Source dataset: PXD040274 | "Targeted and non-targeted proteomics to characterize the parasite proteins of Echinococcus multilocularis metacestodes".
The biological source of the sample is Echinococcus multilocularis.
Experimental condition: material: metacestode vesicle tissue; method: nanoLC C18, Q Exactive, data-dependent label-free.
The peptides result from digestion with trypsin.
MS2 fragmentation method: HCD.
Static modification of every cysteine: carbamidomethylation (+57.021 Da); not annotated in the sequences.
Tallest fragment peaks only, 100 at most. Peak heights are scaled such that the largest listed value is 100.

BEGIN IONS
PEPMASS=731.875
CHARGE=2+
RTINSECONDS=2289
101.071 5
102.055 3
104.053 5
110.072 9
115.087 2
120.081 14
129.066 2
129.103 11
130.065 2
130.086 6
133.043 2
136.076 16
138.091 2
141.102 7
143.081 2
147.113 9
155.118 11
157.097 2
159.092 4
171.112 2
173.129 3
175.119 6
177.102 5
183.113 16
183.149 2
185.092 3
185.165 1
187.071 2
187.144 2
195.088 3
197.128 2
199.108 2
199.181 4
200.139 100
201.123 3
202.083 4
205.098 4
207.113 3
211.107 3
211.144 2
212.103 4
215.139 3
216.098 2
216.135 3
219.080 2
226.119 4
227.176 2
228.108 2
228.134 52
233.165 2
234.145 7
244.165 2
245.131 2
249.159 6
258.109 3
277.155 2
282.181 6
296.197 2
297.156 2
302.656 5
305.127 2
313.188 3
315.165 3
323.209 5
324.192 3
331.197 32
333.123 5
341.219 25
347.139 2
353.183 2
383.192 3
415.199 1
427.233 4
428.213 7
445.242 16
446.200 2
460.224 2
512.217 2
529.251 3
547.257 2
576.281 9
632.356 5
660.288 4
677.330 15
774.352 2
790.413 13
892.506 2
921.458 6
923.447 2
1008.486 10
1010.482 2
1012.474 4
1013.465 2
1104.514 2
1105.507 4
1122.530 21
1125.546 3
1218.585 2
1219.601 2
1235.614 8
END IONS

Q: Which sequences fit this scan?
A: NLINSMLTMNPSK - very strong, 99%

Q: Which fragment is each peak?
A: y1 +K = 147.113, y2 +S = 234.145, y3 +P = 331.197, y4 +N = 445.242, y5 +M = 576.281, y6 +T = 677.330, y7 +L = 790.413, y8 +M = 921.458, y9 +S = 1008.486, y10 +N = 1122.530, y11 +I = 1235.614, b2 +NL = 228.134, b3 +I = 341.219, y1-H2O = 129.103, y1-NH3 = 130.086, y2-H2O = 216.135, y3-H2O = 313.188, y4-H2O = 427.233, y4-NH3 = 428.213, y10-H2O = 1104.514, y10-NH3 = 1105.507, y11-NH3 = 1218.585, b2-NH3 = 211.107, b3-H2O = 323.209, b3-NH3 = 324.192, a2 = 200.139, internal-PS-CO = 157.097, internal-PS = 185.092, internal-LT-CO = 187.144, internal-LT-H2O = 197.128, internal-LI-CO = 199.181, internal-NS = 202.083, internal-NP = 212.103, internal-LT = 215.139, internal-SM = 219.080, internal-LI = 227.176, internal-ML = 245.131, internal-INS-H2O = 297.156, internal-INS = 315.165, internal-NSM = 333.123, internal-TMN = 347.139, internal-LTMN = 460.224, M immonium = 104.053

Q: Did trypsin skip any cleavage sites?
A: There are none.

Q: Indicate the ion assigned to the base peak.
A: The peak at m/z 200.139 belongs to a2, i.e. the first 2 residues (NL), charge 1+, minus CO.

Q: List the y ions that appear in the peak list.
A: y1, y2, y3, y4, y5, y6, y7, y8, y9, y10 and y11.

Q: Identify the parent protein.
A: calcium/calmodulin-dependent protein kinase (A0A068Y1E8), residues 246 to 258.